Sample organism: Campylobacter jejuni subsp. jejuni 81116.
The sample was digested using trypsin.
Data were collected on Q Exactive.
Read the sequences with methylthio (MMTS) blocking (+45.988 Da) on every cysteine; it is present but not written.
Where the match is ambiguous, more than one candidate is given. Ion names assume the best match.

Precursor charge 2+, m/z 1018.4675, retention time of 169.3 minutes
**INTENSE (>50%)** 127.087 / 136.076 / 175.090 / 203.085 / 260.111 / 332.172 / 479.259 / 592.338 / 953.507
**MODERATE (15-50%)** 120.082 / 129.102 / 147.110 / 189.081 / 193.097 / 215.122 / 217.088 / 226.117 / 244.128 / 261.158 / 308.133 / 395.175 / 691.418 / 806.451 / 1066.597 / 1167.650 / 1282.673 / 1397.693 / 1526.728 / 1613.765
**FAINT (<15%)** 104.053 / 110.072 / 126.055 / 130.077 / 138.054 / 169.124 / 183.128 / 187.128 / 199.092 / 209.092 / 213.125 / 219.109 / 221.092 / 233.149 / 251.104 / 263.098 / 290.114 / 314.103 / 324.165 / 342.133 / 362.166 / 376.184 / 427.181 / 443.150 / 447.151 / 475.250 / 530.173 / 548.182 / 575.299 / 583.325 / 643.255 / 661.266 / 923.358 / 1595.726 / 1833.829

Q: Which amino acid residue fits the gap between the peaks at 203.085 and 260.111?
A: The gap equals 57.026 and corresponds to glycine (G), which has a residue mass of 57.021.

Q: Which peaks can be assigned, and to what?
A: 104.05 imm. M | 120.08 imm. F | 129.10 y1-H2O | 136.08 imm. Y | 147.11 y1 | 175.09 a2 | 193.10 GY-CO internal | 203.09 b2 | 221.09 GY internal | 244.13 y2-NH3 | 251.10 YS internal | 260.11 b3 | 261.16 y2 | 376.18 LFD internal | 479.26 y4 | 592.34 y5 | 691.42 y6 | 806.45 y7 | 953.51 y8 | 1066.60 y9 | 1167.65 y10 | 1282.67 y11 | 1397.69 y12 | 1526.73 y13 | 1613.77 y14 | 1833.83 y16

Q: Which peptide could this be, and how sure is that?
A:
- AMGYSEDDTLFDVLFANK (confidence 0.99)

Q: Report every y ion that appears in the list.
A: y1, y2, y4, y5, y6, y7, y8, y9, y10, y11, y12, y13, y14 and y16.

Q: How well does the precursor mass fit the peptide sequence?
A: A theoretical m/z of 1018.4695 puts the error at -2.0 ppm.